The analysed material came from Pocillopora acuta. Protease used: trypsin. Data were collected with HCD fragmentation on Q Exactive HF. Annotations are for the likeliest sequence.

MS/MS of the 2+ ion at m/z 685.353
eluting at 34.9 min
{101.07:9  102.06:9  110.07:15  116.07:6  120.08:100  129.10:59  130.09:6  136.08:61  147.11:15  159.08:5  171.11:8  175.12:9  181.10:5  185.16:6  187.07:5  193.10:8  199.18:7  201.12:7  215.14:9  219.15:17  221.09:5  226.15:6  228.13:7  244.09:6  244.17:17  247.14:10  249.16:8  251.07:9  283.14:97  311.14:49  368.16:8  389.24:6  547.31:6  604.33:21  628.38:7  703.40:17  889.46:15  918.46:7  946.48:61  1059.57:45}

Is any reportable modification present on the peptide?
None to report.

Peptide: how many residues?
Peptide length = 13 residues.

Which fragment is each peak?
y1 +K = 147.11 | y3 +LE = 389.24 | y5 +SA = 547.31 | y6 +G = 604.33 | y7 +V = 703.40 | y9 +GE = 889.46 | y10 +G = 946.48 | y11 +L = 1059.57 | b2 +FY = 311.14 | y1-H2O = 129.10 | y1-NH3 = 130.09 | a2 = 283.14 | internal SA = 159.08 | internal LG = 171.11 | internal GE = 187.07 | internal LGG = 228.13 | internal GGE = 244.09 | imm(E) = 102.06 | imm(F) = 120.08 | imm(Y) = 136.08

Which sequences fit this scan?
FYLGGEVGSALEK (firm)

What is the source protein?
Macro domain-containing protein (pdam_00014900, A0A3M6UK74, Pocillopora damicornis), residues 228 to 240 (not unique: other genes encoding it, 1).

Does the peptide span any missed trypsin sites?
Zero.

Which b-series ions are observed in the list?
b2.

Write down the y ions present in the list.
y1, y3, y5, y6, y7, y9, y10 and y11.